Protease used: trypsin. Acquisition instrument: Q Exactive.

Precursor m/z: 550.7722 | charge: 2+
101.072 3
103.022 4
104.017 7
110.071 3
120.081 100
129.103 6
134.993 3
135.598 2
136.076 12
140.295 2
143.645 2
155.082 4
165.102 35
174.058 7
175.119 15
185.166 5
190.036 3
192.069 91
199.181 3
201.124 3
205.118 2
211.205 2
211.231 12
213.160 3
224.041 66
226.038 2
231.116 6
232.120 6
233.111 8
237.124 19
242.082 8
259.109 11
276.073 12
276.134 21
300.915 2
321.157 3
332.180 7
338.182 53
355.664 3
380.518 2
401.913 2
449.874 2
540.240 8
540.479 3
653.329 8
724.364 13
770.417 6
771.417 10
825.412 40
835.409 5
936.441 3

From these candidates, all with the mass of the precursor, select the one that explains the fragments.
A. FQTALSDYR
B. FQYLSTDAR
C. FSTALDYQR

Pick A, FQTALSDYR. Tally of matched b and y ions: 7 for A, 3 for B and 1 for C.

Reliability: 0.99
Identified fragments: 120.081 imm. F | 338.182 y2 | 825.412 y7 | 276.134 b2 | 175.119 y1 | 724.364 y6 | 136.076 imm. Y | 259.109 b2-NH3 | 653.329 y5 | 540.240 y4 | 101.072 imm. Q | 936.441 y8-NH3 | 321.157 y2-NH3 | 201.124 int. LS